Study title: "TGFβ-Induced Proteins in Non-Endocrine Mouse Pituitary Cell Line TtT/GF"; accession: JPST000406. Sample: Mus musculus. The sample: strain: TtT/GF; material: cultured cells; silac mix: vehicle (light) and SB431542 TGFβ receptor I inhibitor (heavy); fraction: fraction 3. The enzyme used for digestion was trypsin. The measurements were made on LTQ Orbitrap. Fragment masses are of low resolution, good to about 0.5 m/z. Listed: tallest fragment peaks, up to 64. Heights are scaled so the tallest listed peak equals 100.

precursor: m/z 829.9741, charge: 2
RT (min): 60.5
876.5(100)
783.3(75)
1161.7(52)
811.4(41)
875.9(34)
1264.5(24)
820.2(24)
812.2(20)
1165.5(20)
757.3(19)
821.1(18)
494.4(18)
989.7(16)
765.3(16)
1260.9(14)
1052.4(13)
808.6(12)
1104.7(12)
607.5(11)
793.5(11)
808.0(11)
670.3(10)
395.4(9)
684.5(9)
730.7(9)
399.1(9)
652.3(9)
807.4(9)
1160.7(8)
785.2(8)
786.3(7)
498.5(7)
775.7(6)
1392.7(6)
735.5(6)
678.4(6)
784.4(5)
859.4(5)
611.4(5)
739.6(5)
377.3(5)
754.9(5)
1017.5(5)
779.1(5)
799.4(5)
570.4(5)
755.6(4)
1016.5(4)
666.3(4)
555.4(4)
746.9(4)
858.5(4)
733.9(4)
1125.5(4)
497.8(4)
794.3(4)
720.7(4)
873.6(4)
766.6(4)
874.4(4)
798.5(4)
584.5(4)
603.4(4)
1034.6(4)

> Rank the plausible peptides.
VVAEVGDIPTALVQNK[Label:13C(6)]
Reliability: 99%

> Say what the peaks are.
377.3 is y3-H2O, 395.4 is y3, 399.1 is b4, 494.4 is y4, 498.5 is b5, 555.4 is b6, 607.5 is y5, 652.3 is b7-H2O, 670.3 is b7, 678.4 is y6, 765.3 is b8-H2O, 783.3 is b8, 784.4 is b8 M+1, 858.5 is y8-H2O, 859.4 is y8-NH3, 876.5 is y8, 989.7 is y9, 1034.6 is b11-H2O, 1052.4 is b11, 1104.7 is y10, 1161.7 is y11, 1165.5 is b12, 1260.9 is y12, 1392.7 is b14

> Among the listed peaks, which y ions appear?
y3, y4, y5, y6, y8, y9, y10, y11 and y12.

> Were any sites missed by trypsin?
No.